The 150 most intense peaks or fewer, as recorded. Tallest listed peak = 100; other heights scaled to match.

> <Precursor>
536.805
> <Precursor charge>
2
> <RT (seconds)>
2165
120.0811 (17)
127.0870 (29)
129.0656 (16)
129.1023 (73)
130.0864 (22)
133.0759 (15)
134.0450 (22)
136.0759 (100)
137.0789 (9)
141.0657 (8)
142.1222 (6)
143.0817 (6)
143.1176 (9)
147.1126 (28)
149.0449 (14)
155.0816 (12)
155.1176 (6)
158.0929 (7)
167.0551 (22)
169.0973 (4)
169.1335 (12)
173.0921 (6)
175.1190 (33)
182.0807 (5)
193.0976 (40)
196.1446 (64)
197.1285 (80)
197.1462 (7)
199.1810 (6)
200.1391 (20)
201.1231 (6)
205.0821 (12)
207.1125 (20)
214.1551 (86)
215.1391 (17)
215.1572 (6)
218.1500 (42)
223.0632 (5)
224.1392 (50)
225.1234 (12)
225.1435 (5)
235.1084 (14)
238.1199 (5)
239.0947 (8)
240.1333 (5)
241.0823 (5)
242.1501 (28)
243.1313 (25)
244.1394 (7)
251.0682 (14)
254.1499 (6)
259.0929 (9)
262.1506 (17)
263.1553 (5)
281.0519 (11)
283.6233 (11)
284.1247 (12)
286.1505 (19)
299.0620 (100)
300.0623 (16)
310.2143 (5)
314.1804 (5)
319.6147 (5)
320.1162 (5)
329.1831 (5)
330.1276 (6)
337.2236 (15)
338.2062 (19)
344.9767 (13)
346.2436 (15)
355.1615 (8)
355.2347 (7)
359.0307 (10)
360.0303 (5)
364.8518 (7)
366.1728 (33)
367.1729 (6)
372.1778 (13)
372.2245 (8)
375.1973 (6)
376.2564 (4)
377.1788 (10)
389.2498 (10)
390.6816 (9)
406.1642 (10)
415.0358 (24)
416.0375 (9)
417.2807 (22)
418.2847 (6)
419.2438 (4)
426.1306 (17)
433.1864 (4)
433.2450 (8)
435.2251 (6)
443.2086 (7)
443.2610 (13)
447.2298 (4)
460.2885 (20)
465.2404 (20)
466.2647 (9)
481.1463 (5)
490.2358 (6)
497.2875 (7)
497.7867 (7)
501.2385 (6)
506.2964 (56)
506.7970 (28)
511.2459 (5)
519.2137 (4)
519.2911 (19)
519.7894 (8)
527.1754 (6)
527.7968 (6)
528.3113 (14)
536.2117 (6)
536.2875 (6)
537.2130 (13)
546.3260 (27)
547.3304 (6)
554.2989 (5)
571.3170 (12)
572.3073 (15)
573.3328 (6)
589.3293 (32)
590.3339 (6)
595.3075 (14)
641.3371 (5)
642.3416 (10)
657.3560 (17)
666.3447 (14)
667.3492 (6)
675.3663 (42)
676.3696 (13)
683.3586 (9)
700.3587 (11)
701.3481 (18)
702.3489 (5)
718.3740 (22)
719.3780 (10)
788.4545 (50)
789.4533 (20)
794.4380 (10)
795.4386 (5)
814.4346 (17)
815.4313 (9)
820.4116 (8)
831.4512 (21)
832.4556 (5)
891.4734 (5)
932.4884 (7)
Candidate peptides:
  QLLEEAK(carb)AK (0.90)
Chemical formula: C46H81N13O16 | Calculated monoisotopic mass: 1071.5924 Da | Intensity explained: 31% | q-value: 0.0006 | Source protein: Bifunctional aspartate kinase/homoserine dehydrogenase I (GCM10007049_22320, A0A918UQS6) | Residues: 729-737 | Measured neutral mass: 1071.595 Da
Peaks accounted for: 147.1126 = y1 +K, 218.1500 = y2 +A, 389.2498 = y3 +K(carb), 460.2885 = y4 +A, 589.3293 = y5 +E, 718.3740 = y6 +E, 831.4512 = y7 +L, 242.1501 = b2 +QL, 355.2347 = b3 +L, 129.1023 = y1-H2O, 130.0864 = y1-NH3, 200.1391 = y2-H2O, 201.1231 = y2-NH3, 372.2245 = y3-NH3, 443.2610 = y4-NH3, 571.3170 = y5-H2O, 572.3073 = y5-NH3, 700.3587 = y6-H2O, 701.3481 = y6-NH3, 814.4346 = y7-NH3, 224.1392 = b2-H2O, 225.1234 = b2-NH3, 337.2236 = b3-H2O, 338.2062 = b3-NH3, 466.2647 = b4-H2O, 595.3075 = b5-H2O, 666.3447 = b6-H2O, 214.1551 = a2, 527.7968 = precursor-H2O^2+, 314.1804 = internal AK(carb)A, 330.1276 = internal EEA, 372.1778 = internal LEE, 215.1572 = a2 M+1, 225.1435 = b2-H2O M+1, 590.3339 = y5 M+1, 667.3492 = b6-H2O M+1, 702.3489 = y6-NH3 M+1, 719.3780 = y6 M+1, 815.4313 = y7-NH3 M+1, 832.4556 = y7 M+1

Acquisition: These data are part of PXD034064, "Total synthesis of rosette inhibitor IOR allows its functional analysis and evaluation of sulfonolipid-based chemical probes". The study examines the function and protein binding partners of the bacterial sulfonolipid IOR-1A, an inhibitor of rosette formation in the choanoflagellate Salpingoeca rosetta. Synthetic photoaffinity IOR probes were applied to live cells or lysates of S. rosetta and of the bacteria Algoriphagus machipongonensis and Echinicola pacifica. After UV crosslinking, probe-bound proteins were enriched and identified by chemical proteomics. Enzyme used for proteolysis: trypsin.